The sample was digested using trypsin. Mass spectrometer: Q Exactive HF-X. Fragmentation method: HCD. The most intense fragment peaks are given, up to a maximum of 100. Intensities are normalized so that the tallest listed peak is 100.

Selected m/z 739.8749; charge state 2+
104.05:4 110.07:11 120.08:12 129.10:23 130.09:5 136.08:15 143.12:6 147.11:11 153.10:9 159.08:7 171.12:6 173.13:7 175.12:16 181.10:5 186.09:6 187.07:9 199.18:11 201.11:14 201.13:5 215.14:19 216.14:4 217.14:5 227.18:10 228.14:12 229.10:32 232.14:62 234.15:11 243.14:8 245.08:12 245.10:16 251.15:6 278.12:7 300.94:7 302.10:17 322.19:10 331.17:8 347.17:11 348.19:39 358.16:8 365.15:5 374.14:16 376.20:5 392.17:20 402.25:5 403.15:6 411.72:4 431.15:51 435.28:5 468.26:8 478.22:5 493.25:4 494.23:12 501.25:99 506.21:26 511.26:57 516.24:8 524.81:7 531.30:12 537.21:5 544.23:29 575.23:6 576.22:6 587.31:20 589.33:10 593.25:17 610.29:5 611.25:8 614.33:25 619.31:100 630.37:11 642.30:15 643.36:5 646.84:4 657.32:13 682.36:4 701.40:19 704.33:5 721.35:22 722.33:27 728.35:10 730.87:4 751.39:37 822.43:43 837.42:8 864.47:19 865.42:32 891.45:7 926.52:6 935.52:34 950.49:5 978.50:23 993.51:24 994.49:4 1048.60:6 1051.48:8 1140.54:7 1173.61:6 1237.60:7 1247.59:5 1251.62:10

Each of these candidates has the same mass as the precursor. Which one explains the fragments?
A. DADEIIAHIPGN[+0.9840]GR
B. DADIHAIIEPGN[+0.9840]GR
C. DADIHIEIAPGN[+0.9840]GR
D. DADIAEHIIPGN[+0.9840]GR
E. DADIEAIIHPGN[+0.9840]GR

A; DADEIIAHIPGN[+0.9840]GR. b and y ions matched in the spectrum: 24 for A, 11 for B, 11 for C, 15 for D and 18 for E.

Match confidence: confident
Peak identities: 175.12 [y1] | 232.14 [y2] | 347.17 [y3] | 501.25 [y5] | 614.33 [y6] | 751.39 [y7] | 376.20 [y7++] | 822.43 [y8] | 411.72 [y8++] | 935.52 [y9] | 468.26 [y9++] | 1048.60 [y10] | 524.81 [y10++] | 589.33 [y11++] | 646.84 [y12++] | 682.36 [y13++] | 187.07 [b2] | 302.10 [b3] | 431.15 [b4] | 544.23 [b5] | 657.32 [b6] | 728.35 [b7] | 865.42 [b8] | 978.50 [b9] | 159.08 [a2] | 403.15 [a4] | 516.24 [a5] | 837.42 [a8] | 730.87 [precursor-H2O++] | 322.19 [internal IAH] | 358.16 [internal DEI] | 110.07 [immonium H]